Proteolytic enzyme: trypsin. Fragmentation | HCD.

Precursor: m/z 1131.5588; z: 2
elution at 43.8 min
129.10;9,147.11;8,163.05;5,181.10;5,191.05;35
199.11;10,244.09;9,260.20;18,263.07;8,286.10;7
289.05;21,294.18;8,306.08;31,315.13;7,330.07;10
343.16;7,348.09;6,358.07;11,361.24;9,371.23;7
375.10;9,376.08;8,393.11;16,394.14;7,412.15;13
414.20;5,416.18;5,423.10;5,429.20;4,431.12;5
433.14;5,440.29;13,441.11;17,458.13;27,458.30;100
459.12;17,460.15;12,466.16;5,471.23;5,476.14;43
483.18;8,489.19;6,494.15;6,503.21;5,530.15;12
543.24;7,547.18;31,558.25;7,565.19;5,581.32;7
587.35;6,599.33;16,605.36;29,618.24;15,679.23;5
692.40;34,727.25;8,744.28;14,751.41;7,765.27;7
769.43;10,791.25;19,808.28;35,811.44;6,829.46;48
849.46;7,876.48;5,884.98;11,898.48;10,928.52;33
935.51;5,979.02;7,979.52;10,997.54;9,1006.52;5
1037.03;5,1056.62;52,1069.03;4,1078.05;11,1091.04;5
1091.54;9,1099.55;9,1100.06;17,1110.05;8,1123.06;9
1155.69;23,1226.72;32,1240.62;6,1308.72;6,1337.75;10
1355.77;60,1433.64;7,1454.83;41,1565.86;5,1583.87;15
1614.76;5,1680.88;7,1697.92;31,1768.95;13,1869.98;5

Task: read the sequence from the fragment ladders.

The neutral mass of the precursor (m/z 1131.5588, 2+) is 2261.103 Da.

y series, read from the C-terminus, starting from water plus a proton (19.018):
y1 147.11: +128.09 = K
y2 260.20: +113.09 = L/I
y3 361.24: +101.04 = T
y4 458.30: +97.06 = P
y5 605.36: +147.06 = F
y6 692.40: +87.04 = S
y7 829.46: +137.06 = H
y8 928.52: +99.06 = V
y9 1056.62: +128.10 = K
y10 1155.69: +99.07 = V
y11 1226.72: +71.03 = A
y12 1355.77: +129.05 = E
y13 1454.83: +99.06 = V
y14 1583.87: +129.04 = E
y15 1697.92: +114.05 = N
y16 1768.95: +71.03 = A
Interval from the last y ion to the full peptide (MH+): 493.16 = a gap, left open

With a proton (1.007) as the starting point, the b ladder from the N-terminus reads:
b1 191.05: +190.04 = M(+15.99) with the terminal +43.01
b2 306.08: +115.03 = D
b3 393.11: +87.03 = S
b4 494.15: +101.04 = T
b5 565.19: +71.04 = A
b6 679.23: +114.04 = N
b7 808.28: +129.05 = E

Answer: the peptide is (+43.01)-M(+15.99)DSTANEVEAVKVHSFPTLK, with calculated mass 2261.100 Da. The mass differences alone cannot distinguish L from I.

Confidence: 99%
Fragment assignments:
- 458.30: y4
- 1355.77: y12
- 1056.62: y9
- 829.46: y7
- 476.14: b4-H2O
- 1454.83: y13
- 808.28: b7
- 191.05: b1
- 692.40: y6
- 928.52: y8
- 1226.72: y11
- 547.18: b5-H2O
- 1697.92: y15
- 306.08: b2
- 605.36: y5
- 1155.69: y10
- 791.25: b7-NH3
- 260.20: y2
- 1100.06: parent-CH4SO++ isotope
- 393.11: b3
- 1583.87: y14
- 744.28: b7-CH4SO
- 440.29: y4-H2O
- 1768.95: y16
- 884.98: y16++
- 1337.75: y12-H2O
- 979.52: y18++ isotope
- 199.11: internal PT
- 375.10: b3-H2O
- 244.09: internal NE
- 1099.55: parent-CH4SO++
- 361.24: y3
- 129.10: y1-H2O
- 147.11: y1
- 315.13: internal ANE
- 1680.88: y15-NH3
- 343.16: internal NEV
- 979.02: y18++
- 849.46: y15++
- 587.35: y5-H2O
- 811.44: y7-H2O
- 494.15: b4
- 679.23: b6
- 1565.86: y14-H2O
- 471.23: internal VHSF
- 181.10: internal PT-H2O
- 466.16: a4
- 163.05: a1
- 565.19: b5
- 416.18: internal TANE
- 876.48: y16-NH3++
- 935.51: y17++
- 414.20: internal ANEV
- 429.20: internal EVEA